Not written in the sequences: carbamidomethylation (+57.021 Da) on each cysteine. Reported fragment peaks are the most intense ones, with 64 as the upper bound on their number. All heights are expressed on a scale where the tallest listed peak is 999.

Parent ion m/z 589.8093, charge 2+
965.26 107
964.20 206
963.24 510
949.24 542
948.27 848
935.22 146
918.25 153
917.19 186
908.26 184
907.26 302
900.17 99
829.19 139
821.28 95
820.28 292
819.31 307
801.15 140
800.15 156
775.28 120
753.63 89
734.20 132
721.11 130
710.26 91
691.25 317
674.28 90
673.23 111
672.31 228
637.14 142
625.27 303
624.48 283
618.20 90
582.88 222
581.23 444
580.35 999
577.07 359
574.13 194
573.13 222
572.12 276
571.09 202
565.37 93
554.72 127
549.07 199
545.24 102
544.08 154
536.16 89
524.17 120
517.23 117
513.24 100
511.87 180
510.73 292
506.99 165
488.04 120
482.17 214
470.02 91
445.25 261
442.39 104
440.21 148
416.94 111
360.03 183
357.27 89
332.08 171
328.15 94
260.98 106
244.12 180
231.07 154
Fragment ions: y(2) (244.12), y(3) (357.27), y(6) (672.31), y(7) (819.31), y(8) (948.27), y(9)(2+) (524.17), b(2) (231.07), b(3) (360.03), b(4) (506.99), b(6) (721.11), b(8) (935.22), a(3) (332.08), precursor-H2O(2+) (580.35), y(6)+i (673.23), y(8)+i (949.24)
Putative IDs:
#1 MVEFVDTIPK (confidence 0.99)
Mods: none; Chemical formula: C54H87N11O16S; Mass error: -1.1 ppm; Cleavages seen: 7 of 9; Protein's organism: Ceratopteris richardii; Precursor neutral mass: 1177.604 Da; Order taken from the database: V5-D6, P9-K10

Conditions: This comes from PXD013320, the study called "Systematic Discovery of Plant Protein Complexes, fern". Organism of origin: Ceratopteris richardii. The sample: run type: fraction series; material: frond extract; extract: native extract, size exclusion chromatography. enzyme=trypsin. The instrument used was Orbitrap Fusion. MS2 resolution: low (0.5 m/z tolerance).